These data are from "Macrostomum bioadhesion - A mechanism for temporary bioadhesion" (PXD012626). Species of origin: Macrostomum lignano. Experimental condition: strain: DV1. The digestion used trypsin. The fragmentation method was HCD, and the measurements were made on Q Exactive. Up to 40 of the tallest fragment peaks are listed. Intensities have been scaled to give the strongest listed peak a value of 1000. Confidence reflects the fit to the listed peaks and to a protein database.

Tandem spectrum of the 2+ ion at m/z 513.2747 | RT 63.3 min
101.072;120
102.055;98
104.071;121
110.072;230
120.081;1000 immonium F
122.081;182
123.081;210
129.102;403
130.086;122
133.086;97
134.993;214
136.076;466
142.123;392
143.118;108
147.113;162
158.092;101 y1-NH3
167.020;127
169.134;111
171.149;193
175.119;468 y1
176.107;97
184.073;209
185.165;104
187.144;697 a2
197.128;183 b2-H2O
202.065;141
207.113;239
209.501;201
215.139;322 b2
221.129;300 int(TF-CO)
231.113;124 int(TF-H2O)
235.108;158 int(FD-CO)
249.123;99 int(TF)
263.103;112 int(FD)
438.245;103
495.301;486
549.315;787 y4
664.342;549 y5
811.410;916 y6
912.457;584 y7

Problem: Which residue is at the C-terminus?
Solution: R (arginine).

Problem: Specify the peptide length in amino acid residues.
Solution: Its length is 8 residues.

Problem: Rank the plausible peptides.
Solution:
1. ITFDFNLR (confident)

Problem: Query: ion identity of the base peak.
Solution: It is immonium F at m/z 120.081: the immonium ion of phenylalanine.

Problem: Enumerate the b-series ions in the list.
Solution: b2.

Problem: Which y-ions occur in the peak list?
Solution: y1, y4, y5, y6 and y7.